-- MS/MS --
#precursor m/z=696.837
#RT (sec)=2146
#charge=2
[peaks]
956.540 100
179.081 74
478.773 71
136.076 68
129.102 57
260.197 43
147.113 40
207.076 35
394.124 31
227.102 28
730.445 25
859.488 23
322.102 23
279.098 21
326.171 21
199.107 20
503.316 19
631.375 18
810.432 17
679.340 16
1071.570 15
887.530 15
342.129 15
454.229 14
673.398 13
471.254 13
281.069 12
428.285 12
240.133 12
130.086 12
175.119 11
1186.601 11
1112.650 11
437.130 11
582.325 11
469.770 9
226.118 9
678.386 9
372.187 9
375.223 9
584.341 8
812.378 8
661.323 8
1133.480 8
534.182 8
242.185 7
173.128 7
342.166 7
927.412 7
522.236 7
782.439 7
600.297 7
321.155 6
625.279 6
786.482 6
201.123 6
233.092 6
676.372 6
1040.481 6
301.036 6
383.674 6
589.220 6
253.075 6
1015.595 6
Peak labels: y1 (147.113) | y2 (260.197) | y3 (375.223) | y4 (503.316) | y5 (631.375) | y6 (730.445) | y7 (859.488) | y8 (956.540) | y8++ (478.773) | y9 (1071.570) | y10 (1186.601) | b1 (207.076) | b2 (322.102) | b3 (437.130) | b4 (534.182) | b9 (1133.480) | y1-H2O (129.102) | y1-NH3 (130.086) | y2-H2O (242.185) | y8-H2O++ (469.770) | a1 (179.081) | int(PE-CO) (199.107) | int(PE) (227.102) | int(PEV) (326.171) | int(DPE) (342.129) | int(QKD) (372.187) | int(PEVQ) (454.229) | int(VQKD) (471.254) | int(PEVQK) (582.325) | Y immonium (136.076)
Peptide call: (+43.01)-YDDPEVQKDIK
Confidence: 99%
Could also be: none found
Mods: carbamylation on the N-terminus | Molecular formula: C60H93N15O23 | Bonds covered: 10 of 10 | Neutral mass: 1391.659 Da | Stretches of unproven order: none

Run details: The biological source of the sample is Homo sapiens. Sample conditions: clinical group: histologically normal; time: fetal; material: ovary; extract: basic reversed-phase peptide fractionation; method: basic reversed-phase fractionation, LTQ Orbitrap Elite; fraction: 07. Protease: trypsin. Fragmented by HCD.